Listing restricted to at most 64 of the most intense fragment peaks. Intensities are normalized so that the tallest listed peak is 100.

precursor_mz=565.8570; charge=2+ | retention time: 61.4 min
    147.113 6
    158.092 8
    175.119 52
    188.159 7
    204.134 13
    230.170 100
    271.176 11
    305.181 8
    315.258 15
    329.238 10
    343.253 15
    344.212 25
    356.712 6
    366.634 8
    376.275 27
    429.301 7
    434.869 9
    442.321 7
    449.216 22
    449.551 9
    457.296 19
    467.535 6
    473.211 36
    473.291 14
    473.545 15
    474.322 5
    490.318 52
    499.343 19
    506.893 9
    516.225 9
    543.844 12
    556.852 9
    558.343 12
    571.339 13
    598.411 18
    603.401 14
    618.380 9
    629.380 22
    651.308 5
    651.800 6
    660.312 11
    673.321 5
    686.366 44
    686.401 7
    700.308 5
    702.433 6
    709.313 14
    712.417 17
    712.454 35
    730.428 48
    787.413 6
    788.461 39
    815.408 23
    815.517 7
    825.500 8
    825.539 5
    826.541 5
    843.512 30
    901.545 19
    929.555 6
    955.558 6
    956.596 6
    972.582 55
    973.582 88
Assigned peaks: y1-NH3 158.092, y1 175.119, tag ion 230.170, y2-NH3 271.176, a1 315.258, b1 343.253, a3 429.301, b3 457.296, parent-H2O 2+ 556.852, b4 558.343, b5 629.380, a6 702.433, b6-H2O 712.417, b6 730.428, y8 788.461, a7 815.517, b7-H2O 825.500, b7 843.512, b8 956.596
Peptide call: [+229.1629]-LGGTATLLR
Match probability: 0.99
PTMs: a TMT 6/10/11-plex tag on the N-terminus | Formula: C47[13C]4H92N13[15N]O14 | Monoisotopic mass: 1129.7022 Da | Matched intensity: 37% | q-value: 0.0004 | Taxon: Drosophila melanogaster | Residues whose order the peaks leave open: none

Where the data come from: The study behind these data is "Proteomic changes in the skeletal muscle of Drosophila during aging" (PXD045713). The sample analysed here came from Drosophila melanogaster. Experimental condition: run type: fraction series; strain: w1118; material: thorax (skeletal muscle), male; mixed conditions: age 1 week and 8 weeks; fraction: 5. The protease here was trypsin. Instrument and fragmentation method: Orbitrap Fusion, HCD.